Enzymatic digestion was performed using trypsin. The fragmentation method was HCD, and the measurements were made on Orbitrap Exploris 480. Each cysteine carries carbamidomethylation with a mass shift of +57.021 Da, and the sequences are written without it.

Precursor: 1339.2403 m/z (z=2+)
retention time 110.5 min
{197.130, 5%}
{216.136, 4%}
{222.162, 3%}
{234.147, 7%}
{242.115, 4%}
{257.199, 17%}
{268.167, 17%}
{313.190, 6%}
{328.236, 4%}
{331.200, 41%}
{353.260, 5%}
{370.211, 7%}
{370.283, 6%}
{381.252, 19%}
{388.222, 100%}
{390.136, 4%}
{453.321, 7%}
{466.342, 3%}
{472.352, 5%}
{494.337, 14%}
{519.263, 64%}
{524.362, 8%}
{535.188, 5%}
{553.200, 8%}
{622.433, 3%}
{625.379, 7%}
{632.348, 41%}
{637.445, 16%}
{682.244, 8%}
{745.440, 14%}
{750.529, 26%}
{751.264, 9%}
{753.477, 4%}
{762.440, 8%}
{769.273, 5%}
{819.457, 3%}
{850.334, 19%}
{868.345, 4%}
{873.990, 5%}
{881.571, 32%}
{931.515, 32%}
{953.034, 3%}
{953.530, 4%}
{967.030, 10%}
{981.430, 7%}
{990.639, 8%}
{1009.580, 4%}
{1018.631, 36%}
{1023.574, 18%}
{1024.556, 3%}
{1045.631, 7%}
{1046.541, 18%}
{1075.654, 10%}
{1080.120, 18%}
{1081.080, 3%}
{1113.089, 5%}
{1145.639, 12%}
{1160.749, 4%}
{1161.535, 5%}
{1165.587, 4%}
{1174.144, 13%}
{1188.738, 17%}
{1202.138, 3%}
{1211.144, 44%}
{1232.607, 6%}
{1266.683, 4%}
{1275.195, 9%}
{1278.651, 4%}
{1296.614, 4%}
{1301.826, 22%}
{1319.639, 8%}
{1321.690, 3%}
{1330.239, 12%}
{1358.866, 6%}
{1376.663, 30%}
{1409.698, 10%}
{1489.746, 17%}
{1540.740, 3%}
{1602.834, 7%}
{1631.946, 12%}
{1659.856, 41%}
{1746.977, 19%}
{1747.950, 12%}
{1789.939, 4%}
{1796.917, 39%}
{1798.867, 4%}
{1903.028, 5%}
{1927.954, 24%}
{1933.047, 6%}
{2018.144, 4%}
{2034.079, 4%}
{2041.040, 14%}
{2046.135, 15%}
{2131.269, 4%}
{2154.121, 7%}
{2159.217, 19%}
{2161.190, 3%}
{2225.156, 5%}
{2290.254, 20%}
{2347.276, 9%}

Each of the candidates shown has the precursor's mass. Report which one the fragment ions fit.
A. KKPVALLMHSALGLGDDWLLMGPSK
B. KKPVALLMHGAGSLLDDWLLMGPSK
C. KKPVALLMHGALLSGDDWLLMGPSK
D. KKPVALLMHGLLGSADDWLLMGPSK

Candidate D.

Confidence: 99%
Peak identities:
388.222 → y4
519.263 → y5
1211.144 → y23++
632.348 → y6
1659.856 → y16
331.200 → y3
1796.917 → y17
1018.631 → b9
931.515 → y8
881.571 → b8
1376.663 → y13
750.529 → b7
1927.954 → y18
1301.826 → b12
2290.254 → b21
2159.217 → b20
381.252 → int PVAL
1746.977 → b17
1046.541 → y9
1023.574 → b19++
1080.120 → b20++
1188.738 → b11
257.199 → b2
268.167 → int PVA
1489.746 → y14
637.445 → b6
2046.135 → b19
2041.040 → y19
494.337 → int PVALL
745.440 → y7
1174.144 → b22++
1330.239 → p-H2O++
1145.639 → b21++
1631.946 → b16
1075.654 → b10
967.030 → b18++
2347.276 → b22
1275.195 → y24++
524.362 → b5
990.639 → a9
1319.639 → y12
625.379 → int PVALLM
1602.834 → y15
2154.121 → y20
370.211 → y4-H2O
453.321 → b4
234.147 → y2
1933.047 → b18
1232.607 → y11
313.190 → y3-H2O
197.130 → int PV
2225.156 → y21
873.990 → b17++
1113.089 → y21++
2018.144 → a19
1160.749 → a11
1266.683 → y24-NH3++
242.115 → int GPS
216.136 → y2-H2O
1202.138 → y23-H2O++